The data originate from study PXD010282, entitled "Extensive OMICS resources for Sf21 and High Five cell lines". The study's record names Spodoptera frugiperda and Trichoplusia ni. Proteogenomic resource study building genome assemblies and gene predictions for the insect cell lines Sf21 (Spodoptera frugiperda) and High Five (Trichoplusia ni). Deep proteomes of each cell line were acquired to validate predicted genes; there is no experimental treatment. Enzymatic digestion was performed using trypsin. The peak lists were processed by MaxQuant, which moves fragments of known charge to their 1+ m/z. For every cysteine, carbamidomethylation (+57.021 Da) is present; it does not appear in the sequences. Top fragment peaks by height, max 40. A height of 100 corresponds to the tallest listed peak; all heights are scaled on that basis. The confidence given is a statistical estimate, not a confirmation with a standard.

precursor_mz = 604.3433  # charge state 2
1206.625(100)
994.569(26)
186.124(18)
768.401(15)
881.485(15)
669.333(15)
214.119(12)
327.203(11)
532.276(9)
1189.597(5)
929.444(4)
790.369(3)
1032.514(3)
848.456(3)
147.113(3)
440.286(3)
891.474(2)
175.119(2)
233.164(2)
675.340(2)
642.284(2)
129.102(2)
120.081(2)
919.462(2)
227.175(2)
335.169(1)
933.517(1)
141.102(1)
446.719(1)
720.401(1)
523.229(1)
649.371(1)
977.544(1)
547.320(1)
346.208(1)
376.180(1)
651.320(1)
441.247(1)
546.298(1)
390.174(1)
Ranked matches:
- NVLLVHGEAQK [99%]
Formula: C53H90N16O16; Theoretical neutral mass: 1206.6721 Da; Error: -0.0 ppm; Bonds covered: 9 of 10; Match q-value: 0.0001; Precursor neutral mass: 1206.672 Da; Residues the ladder does not order: G7-E8
Peak labels: 129.102: y1-H2O; 147.113: y1; 186.124: a2; 214.119: b2; 227.175: int. LL; 327.203: b3; 335.169: y6++; 346.208: y3; 440.286: b4; 441.247: y8++; 532.276: y5; 547.320: y10++; 651.320: y6-H2O; 669.333: y6; 768.401: y7; 881.485: y8; 933.517: b9; 977.544: y9-NH3; 994.569: y9